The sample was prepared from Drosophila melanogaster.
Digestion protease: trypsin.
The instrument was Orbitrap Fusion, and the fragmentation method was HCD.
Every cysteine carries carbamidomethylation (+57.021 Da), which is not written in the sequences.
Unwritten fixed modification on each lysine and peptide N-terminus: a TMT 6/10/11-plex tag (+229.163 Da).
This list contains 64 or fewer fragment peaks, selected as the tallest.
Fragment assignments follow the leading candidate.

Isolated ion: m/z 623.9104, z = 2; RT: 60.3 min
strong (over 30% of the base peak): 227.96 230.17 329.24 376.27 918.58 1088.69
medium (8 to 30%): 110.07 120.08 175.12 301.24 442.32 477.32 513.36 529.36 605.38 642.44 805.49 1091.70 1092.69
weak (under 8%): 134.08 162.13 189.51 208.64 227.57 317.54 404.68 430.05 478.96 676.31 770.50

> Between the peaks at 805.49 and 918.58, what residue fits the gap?
That is a gap of 113.09, so it matches leucine or isoleucine (L/I) (residue mass 113.08).

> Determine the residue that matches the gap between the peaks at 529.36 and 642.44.
The interval measures 113.08 and matches leucine or isoleucine (L/I), residue mass 113.08.

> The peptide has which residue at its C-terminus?
Lysine (K).

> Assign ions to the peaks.
230.17 (whole tag); 301.24 (a1); 329.24 (b1); 376.27 (y1); 442.32 (b2); 477.32 (y2); 529.36 (b3); 605.38 (y3); 642.44 (b4); 770.50 (b5); 805.49 (y5); 918.58 (y6)

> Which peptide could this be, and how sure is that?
{"VLSLQTK": "near certain, 99%"}

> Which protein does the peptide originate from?
Protein germ cell-less (gcl, Q01820), residues 423 to 429.